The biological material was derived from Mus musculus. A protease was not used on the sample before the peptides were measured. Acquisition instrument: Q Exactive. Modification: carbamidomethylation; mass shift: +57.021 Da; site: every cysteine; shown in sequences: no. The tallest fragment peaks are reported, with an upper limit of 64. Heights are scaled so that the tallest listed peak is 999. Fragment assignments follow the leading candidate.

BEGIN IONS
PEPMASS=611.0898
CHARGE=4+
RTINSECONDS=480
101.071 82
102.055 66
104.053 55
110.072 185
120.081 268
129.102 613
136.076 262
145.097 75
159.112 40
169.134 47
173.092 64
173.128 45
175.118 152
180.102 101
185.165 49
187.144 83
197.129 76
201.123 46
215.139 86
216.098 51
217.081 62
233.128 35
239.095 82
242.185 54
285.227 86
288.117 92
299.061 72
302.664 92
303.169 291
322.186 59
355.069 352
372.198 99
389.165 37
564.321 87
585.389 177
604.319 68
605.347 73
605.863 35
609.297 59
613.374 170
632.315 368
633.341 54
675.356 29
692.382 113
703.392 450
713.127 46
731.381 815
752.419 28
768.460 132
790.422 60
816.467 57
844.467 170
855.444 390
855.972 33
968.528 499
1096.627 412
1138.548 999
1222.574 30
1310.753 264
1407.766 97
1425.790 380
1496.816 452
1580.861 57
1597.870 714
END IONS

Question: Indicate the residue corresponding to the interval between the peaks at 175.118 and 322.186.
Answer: The two peaks differ by 147.068; this matches phenylalanine (F), residue mass 147.068.

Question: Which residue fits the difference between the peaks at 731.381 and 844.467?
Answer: That is a gap of 113.086, so it matches leucine or isoleucine (L/I) (residue mass 113.084).

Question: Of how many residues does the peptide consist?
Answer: 20 amino acid residues.

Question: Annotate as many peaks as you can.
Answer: b6 (731.381) | y13 (1597.870) | y7 (968.528) | y12 (1496.816) | y8 (1096.627) | y6 (855.444) | y11 (1425.790) | b5 (632.315) | immonium F (120.081) | y10 (1310.753) | immonium Y (136.076) | b7 (844.467) | y1 (175.118) | y5 (692.382) | b3 (372.198) | y11-H2O (1407.766) | int. TAD (288.117) | y4 (564.321) | int. LT (215.139) | int. LT-CO (187.144) | immonium Q (101.071) | int. LT-H2O (197.129) | int. TA-CO (145.097) | a5 (604.319) | int. TA (173.092) | int. DT (217.081) | y2 (322.186) | a7 (816.467) | int. LK (242.185) | b2 (216.098) | int. TADT (389.165) | y14++ (855.972) | y5-NH3 (675.356)

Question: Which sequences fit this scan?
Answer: SQRPYVLTADTLKLYQNKFR
Match confidence: confident, 99%

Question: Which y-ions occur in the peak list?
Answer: y1, y2, y4, y5, y6, y7, y8, y10, y11, y12, y13 and y14.